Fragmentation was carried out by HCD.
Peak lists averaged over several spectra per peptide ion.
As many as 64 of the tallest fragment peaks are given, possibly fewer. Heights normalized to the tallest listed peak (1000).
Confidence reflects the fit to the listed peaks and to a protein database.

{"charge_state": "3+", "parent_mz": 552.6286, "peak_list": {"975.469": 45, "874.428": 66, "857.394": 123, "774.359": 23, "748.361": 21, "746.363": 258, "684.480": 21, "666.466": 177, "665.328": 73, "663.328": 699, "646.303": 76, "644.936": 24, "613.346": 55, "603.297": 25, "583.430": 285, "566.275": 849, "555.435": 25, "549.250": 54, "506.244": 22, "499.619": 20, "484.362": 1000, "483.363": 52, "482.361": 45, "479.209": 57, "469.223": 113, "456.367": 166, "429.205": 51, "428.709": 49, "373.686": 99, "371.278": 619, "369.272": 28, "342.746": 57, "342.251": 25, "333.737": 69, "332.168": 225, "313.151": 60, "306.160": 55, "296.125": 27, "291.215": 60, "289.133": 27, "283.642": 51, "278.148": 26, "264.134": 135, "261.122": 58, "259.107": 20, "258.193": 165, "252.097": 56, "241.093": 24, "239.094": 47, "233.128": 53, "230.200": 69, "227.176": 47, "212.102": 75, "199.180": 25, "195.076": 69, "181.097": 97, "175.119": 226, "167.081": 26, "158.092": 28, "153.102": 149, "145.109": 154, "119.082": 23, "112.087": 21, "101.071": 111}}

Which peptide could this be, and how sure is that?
{"(itraq4)-ILIVTQT(ph)PPYMR": "near certain"}

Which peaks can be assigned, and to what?
101.071 Imm-Q; 112.087 Imm-R-NH3; 145.109 cleaved tag; 158.092 y1-NH3; 175.119 y1; 199.180 int LI-CO; 227.176 int LI; 230.200 a1; 233.128 int PY-CO; 258.193 b1; 261.122 int PY; 283.642 y4++; 289.133 y2-NH3; 306.160 y2; 332.168 y5++; 371.278 b2; 373.686 y6-H3PO4++; 429.205 y10+++; 456.367 a3; 469.223 y3; 484.362 b3; 549.250 y4-NH3; 555.435 a4; 566.275 y4; 583.430 b4; 646.303 y5-NH3; 663.328 y5; 666.466 b5-H2O; 684.480 b5; 746.363 y6-H3PO4; 874.428 y7-H3PO4; 975.469 y8-H3PO4